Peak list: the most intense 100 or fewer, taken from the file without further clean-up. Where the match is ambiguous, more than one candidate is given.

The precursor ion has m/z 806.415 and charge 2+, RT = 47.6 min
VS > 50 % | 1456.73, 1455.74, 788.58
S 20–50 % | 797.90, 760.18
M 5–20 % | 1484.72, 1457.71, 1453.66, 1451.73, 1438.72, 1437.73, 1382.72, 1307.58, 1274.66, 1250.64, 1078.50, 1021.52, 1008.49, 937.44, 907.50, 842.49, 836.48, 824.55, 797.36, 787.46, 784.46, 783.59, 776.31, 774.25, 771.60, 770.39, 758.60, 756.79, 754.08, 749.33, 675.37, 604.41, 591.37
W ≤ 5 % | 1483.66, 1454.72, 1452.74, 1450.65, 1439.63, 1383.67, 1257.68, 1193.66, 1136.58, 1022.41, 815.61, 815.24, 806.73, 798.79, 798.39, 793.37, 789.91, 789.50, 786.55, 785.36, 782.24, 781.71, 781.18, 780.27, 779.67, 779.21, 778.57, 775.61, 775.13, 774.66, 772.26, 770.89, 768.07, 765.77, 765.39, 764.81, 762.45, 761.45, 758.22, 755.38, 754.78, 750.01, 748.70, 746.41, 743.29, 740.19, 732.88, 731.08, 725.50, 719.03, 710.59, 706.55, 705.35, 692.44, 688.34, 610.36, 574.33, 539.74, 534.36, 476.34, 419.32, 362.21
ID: (tmtpro)-GGGQATMNGPVYR
P(correct): 99%
Calculated mass: 1610.8160 Da; Observed mass: 1610.815 Da
Marked peaks: 797.36 -> precursor-18(2+) | 776.31 -> b6 | 1021.52 -> b8 | 937.44 -> y8 | 604.41 -> b4 | 1250.64 -> y12 | 1008.49 -> y9 | 1437.73 -> b12 | 1438.72 -> b12 iso1 | 675.37 -> b5 | 1274.66 -> b11 | 591.37 -> y5 | 1078.50 -> b9 | 836.48 -> y7 | 907.50 -> b7 | 705.35 -> y6 | 1136.58 -> y10 | 1193.66 -> y11 | 688.34 -> y6-17 | 476.34 -> b3 | 534.36 -> y4 | 574.33 -> y5-17 | 1022.41 -> b8 iso1 | 1257.68 -> b11-17 | 362.21 -> b1

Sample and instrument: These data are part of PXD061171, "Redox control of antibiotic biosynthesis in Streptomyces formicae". Source organism: Streptomyces formicae. The sample: material: whole-cell biomass; medium: SFM agar; time: 5 days growth. The proteins had been digested by trypsin. How were the spectra acquired? On Orbitrap Eclipse, using CID. MS2 resolution: low (0.5 m/z tolerance).